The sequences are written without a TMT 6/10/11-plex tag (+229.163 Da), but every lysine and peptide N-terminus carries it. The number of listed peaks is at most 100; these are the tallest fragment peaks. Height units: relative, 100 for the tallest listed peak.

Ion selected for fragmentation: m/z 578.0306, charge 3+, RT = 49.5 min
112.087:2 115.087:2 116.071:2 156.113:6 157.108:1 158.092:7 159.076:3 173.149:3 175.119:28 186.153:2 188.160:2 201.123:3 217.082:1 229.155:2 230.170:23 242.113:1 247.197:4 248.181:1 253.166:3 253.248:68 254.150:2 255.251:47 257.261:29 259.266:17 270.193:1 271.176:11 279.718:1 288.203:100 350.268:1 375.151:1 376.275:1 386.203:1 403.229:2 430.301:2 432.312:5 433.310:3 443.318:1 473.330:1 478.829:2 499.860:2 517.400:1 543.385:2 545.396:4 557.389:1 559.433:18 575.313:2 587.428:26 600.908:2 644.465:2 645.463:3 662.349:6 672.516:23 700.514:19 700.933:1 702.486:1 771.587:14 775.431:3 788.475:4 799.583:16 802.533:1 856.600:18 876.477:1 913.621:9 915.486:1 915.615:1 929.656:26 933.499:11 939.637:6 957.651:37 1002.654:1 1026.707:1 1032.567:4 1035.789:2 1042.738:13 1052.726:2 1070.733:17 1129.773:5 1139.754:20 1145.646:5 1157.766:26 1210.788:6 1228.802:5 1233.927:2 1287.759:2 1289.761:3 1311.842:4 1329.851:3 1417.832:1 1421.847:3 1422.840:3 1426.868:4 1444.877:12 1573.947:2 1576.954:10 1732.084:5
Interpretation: KLVGTLSATDLR (prob. 0.99)
PTMs: only the fixed ones
Molecular formula: C71[13C]8H140N18[15N]2O22
Theoretical neutral mass: 1731.0660 Da
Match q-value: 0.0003
Source protein: CBS domain-containing protein (KIW84_058323, A0A9D4X4N2)
Taxon: Pisum sativum
Observed mass: 1731.070 Da
Fragment assignments: 112.087 immonium R-NH3 | 157.108 y1-H2O | 158.092 y1-NH3 | 159.076 internal GT | 175.119 y1 | 201.123 internal LS | 217.082 internal TD | 230.170 intact tag | 270.193 y2-H2O | 271.176 y2-NH3 | 288.203 y2 | 375.151 internal SATD | 386.203 y3-NH3 | 403.229 y3 | 559.433 a1 | 575.313 y5 | 587.428 b1 | 662.349 y6 | 672.516 a2 | 700.514 b2 | 771.587 a3 | 775.431 y7 | 799.583 b3 | 856.600 b4 | 876.477 y8 | 915.486 y9-H2O | 929.656 a5 | 933.499 y9 | 939.637 b5-H2O | 957.651 b5 | 1032.567 y10 | 1042.738 a6 | 1052.726 b6-H2O | 1070.733 b6 | 1129.773 a7 | 1139.754 b7-H2O | 1145.646 y11 | 1157.766 b7 | 1210.788 b8-H2O | 1228.802 b8 | 1311.842 b9-H2O | 1329.851 b9 | 1426.868 b10-H2O | 1444.877 b10

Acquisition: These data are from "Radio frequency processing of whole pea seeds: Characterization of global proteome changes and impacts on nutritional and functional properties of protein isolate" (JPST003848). Taxon: Lathyrus oleraceus subsp. oleraceus. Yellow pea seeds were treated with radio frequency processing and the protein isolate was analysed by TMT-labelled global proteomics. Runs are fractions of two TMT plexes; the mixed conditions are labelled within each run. Recorded for this sample: material: seed protein isolate. The proteins were cleaved with trypsin. Spectra from Q Exactive.